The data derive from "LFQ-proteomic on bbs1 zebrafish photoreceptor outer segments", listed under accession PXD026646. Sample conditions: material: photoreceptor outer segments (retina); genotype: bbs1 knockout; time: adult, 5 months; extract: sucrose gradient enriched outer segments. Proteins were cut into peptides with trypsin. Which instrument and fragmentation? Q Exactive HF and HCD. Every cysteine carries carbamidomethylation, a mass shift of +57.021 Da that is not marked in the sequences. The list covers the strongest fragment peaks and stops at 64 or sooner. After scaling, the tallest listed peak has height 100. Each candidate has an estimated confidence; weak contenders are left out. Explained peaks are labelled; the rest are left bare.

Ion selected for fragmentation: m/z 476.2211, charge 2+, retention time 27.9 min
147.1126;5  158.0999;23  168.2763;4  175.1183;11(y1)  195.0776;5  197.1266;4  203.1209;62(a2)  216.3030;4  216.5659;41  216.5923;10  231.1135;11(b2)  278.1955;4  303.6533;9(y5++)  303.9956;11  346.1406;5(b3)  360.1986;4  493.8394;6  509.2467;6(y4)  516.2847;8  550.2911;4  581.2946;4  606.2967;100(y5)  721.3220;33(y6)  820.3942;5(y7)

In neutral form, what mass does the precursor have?
With 1.00728 as the proton mass, (m/z − 1.00728) × 2 = 950.428 Da.

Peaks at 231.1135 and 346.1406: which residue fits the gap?
A difference of 115.0271 is observed; it matches aspartate (D), residue mass 115.0269.

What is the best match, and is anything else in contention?
MVDPNGYR
ID confidence: almost certain, 99%
Close rivals: none

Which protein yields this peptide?
Alpha-aminoadipic semialdehyde synthase, mitochondrial isoform X1 (aass, A0AC58IVD6), residues 146 to 153.

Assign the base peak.
m/z 606.2967 is due to y5, that is, the last 5 residues (PNGYR), charge 1+.

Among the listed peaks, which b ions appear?
b2 and b3.